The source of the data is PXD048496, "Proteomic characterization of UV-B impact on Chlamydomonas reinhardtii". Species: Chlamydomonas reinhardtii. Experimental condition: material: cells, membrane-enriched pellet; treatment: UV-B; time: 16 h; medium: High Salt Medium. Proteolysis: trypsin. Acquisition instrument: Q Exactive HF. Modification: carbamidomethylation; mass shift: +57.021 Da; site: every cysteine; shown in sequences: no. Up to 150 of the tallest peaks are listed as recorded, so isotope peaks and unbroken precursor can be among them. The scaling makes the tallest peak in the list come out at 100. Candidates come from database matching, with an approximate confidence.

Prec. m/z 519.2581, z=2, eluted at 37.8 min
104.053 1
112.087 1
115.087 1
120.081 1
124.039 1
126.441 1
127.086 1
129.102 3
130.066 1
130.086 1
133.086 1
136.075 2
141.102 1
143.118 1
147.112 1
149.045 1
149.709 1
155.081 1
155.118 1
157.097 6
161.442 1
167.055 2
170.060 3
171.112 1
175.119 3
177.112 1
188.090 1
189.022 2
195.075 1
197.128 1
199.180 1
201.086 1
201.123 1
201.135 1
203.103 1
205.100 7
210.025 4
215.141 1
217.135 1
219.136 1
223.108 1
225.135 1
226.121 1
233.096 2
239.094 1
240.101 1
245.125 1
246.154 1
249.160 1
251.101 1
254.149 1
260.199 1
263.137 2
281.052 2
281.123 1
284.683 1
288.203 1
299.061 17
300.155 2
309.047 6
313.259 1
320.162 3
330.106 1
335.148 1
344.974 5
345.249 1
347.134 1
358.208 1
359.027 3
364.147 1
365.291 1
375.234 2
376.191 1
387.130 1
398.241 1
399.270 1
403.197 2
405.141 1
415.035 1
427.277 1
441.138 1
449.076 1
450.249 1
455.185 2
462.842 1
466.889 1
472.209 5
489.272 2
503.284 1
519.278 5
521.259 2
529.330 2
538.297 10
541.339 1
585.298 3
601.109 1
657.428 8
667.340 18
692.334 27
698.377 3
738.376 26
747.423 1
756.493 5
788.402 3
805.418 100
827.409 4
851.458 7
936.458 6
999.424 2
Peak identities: 175.119 y1, 288.203 y2, 375.234 y3, 538.297 y4, 692.334 y6, 805.418 y7, 936.458 y8, 233.096 b2, 358.208 y3-NH3, 205.100 a2, 201.123 int(SI), 223.108 int(YS-CO), 251.101 int(YS), 405.141 int(N(-17.03)GYS), 104.053 imm. M, 112.087 imm. R-NH3, 136.075 imm. Y
Proposed peptide: TMIN(-17.03)GYSIR
Confidence: likely, 70%